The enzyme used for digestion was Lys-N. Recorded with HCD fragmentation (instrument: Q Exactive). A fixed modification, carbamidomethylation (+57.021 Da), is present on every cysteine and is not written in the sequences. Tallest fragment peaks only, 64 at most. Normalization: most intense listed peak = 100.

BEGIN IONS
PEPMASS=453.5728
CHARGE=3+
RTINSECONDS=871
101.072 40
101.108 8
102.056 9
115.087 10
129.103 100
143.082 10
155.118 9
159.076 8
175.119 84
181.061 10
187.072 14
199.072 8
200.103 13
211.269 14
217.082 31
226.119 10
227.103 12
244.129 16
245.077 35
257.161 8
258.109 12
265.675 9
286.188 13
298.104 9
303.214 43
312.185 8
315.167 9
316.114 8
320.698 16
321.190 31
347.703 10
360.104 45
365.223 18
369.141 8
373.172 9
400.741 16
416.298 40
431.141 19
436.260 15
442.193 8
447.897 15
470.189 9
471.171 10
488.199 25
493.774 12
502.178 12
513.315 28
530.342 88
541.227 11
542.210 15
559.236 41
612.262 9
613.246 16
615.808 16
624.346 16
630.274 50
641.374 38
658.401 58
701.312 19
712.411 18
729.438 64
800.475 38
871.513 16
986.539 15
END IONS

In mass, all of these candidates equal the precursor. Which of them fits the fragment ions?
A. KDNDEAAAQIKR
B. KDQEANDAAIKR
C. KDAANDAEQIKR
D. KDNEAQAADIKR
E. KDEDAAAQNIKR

Chosen: E (KDEDAAAQNIKR). The counts of b and y ions that match are 5 for A, 5 for B, 6 for C, 5 for D and 21 for E.

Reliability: 0.99
What each peak is:
175.12	y1
303.21	y2
416.30	y3
530.34	y4
265.68	y4++
658.40	y5
729.44	y6
365.22	y6++
800.48	y7
400.74	y7++
871.51	y8
436.26	y8++
986.54	y9
493.77	y9++
615.81	y11++
244.13	b2
373.17	b3
488.20	b4
559.24	b5
630.27	b6
701.31	b7
286.19	y2-NH3
513.32	y4-NH3
257.16	y4-NH3++
641.37	y5-NH3
321.19	y5-NH3++
712.41	y6-NH3
226.12	b2-H2O
227.10	b2-NH3
470.19	b4-H2O
471.17	b4-NH3
541.23	b5-H2O
542.21	b5-NH3
612.26	b6-H2O
613.25	b6-NH3
101.11	a1
447.90	parent-NH3+++
115.09	AA-CO internal
143.08	AA internal
159.08	DA-CO internal
187.07	DA internal
200.10	AQ internal
217.08	DE-CO internal
245.08	DE internal
258.11	DAA internal
298.10	EDA-H2O internal
316.11	EDA internal
360.10	DED internal
431.14	DEDA internal
101.07	immonium Q
102.06	immonium E